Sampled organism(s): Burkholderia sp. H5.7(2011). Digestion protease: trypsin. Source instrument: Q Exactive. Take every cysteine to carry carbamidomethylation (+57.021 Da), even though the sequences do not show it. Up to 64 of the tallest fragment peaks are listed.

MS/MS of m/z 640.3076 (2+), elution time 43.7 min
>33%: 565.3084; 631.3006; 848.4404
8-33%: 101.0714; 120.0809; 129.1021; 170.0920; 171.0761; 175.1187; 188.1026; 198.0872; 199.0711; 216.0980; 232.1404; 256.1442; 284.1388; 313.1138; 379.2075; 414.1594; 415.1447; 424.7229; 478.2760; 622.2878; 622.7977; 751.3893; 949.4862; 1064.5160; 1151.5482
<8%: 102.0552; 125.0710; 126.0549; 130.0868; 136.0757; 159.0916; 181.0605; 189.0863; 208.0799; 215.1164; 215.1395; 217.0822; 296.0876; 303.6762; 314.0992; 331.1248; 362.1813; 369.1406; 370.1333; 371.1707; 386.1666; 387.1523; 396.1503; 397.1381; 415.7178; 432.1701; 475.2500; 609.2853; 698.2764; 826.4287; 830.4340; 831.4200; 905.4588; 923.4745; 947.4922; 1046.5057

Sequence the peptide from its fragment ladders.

The neutral mass is 1278.601 Da for the 2+ precursor at m/z 640.3076.

y ions, from the C-terminus, starting at water plus a proton (19.018):
y1 175.1187: +156.1009 = R
y2 232.1404: +57.0217 = G
y3 379.2075: +147.0671 = F
y4 478.2760: +99.0685 = V
y5 565.3084: +87.0324 = S
y6 751.3893: +186.0809 = W
y7 848.4404: +97.0511 = P
y8 949.4862: +101.0458 = T
y9 1064.5160: +115.0298 = D
y10 1151.5482: +87.0322 = S
Difference between MH+ and the last y ion: 128.06 = Q

b ions: N-terminus first, starting mass one proton (1.007):
b2 216.0980: +215.0907 = a gap, perhaps N + T, or Q + S
b3 331.1248: +115.0268 = D
b4 432.1701: +101.0453 = T

With a calculated mass of 1278.599 Da, QSDTPWSVFGR is the matched peptide.

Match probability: 0.99
Annotated peaks: y1 +R at 175.1187 | y2 +G at 232.1404 | y3 +F at 379.2075 | y4 +V at 478.2760 | y5 +S at 565.3084 | y6 +W at 751.3893 | y7 +P at 848.4404 | y7++ at 424.7229 | y8 +T at 949.4862 | y8++ at 475.2500 | y9 +D at 1064.5160 | y10 +S at 1151.5482 | b2 +QS at 216.0980 | b3 +D at 331.1248 | b4 +T at 432.1701 | y2-NH3 at 215.1164 | y3-NH3 at 362.1813 | y7-H2O at 830.4340 | y7-NH3 at 831.4200 | y7-H2O++ at 415.7178 | y9-H2O at 1046.5057 | b2-H2O at 198.0872 | b2-NH3 at 199.0711 | b3-H2O at 313.1138 | b3-NH3 at 314.0992 | b4-H2O at 414.1594 | b4-NH3 at 415.1447 | b6-NH3 at 698.2764 | a1 at 101.0714 | a2 at 188.1026 | precursor-H2O++ at 631.3006 | internal DT-CO at 189.0863 | internal DT at 217.0822 | internal PW-CO at 256.1442 | internal PW at 284.1388 | internal PWS at 371.1707 | imm(F) at 120.0809 | imm(W) at 159.0916